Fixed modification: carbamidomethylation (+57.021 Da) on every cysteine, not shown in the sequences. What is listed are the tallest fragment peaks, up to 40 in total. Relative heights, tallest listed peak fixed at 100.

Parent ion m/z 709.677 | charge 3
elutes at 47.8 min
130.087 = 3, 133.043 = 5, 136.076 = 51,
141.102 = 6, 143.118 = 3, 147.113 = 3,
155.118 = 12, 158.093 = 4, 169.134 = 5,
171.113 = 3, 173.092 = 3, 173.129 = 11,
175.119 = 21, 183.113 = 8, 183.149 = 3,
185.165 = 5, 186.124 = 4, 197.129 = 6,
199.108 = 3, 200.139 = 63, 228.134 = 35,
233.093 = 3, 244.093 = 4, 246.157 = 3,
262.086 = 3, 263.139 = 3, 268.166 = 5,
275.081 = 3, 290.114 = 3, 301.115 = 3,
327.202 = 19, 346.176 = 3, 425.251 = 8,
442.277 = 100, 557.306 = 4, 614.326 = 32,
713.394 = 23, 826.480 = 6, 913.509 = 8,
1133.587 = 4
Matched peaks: {"y1": 175.119, "y2": 246.157, "y4": 442.277, "y5": 557.306, "y6": 614.326, "y7": 713.394, "y8": 826.480, "y9": 913.509, "y11": 1133.587, "b2": 228.134, "b3": 327.202, "y1-NH3": 158.093, "y4-NH3": 425.251, "a2": 200.139, "internal-VA-CO": 143.118, "internal-PV-CO": 169.134, "internal-VA": 171.113, "internal-PV": 197.129, "internal-NE": 244.093, "internal-TC": 262.086, "internal-VY": 263.139, "internal-PVA": 268.166, "internal-CN": 275.081, "internal-NEG": 301.115, "C(cam) immonium": 133.043, "Y immonium": 136.076}
Leading candidate: NIVYTCNEGYSLVGDPVAR - 0.99
Formula: C92H143N25O31S
Backbone bonds with an ion: 11 of 18
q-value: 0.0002
Source protein: Complement component C7 (C7, A0A9L0TLN0)
Location: 807-825
Taxon: Equus caballus
Order taken from the database: N1-I2, Y4-E8, G9-Y10, P16-V17

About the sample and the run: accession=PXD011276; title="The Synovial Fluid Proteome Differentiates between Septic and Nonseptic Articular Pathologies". The sample was sourced from Equus caballus. Sample details: material: synovial fluid; health: healthy; collection: post mortem, abattoir; extract: ProteoMiner low-abundance protein enrichment, on-bead tryptic digest. The sample was digested using trypsin. Recorded on Q Exactive.